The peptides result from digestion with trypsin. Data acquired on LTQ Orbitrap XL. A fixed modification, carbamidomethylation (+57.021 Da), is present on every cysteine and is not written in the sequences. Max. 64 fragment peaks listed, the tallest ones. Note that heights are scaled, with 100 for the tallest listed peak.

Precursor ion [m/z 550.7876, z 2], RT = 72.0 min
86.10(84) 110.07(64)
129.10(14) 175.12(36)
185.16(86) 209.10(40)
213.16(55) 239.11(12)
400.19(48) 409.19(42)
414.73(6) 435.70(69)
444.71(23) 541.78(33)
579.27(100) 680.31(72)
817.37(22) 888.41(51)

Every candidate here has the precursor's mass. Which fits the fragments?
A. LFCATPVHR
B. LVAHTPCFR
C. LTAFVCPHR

LVAHTPCFR (B). The matched b and y ions number 1 for A, 8 for B and 1 for C.

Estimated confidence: very strong, 99%
Identified fragments: 175.12 (y1), 579.27 (y4), 680.31 (y5), 817.37 (y6), 409.19 (y6^2+), 888.41 (y7), 444.71 (y7^2+), 213.16 (b2), 400.19 (y6-18^2+), 435.70 (y7-18^2+), 185.16 (a2), 541.78 (precursor-18^2+), 209.10 (AH internal), 239.11 (HT internal), 86.10 (imm L/I), 110.07 (imm H)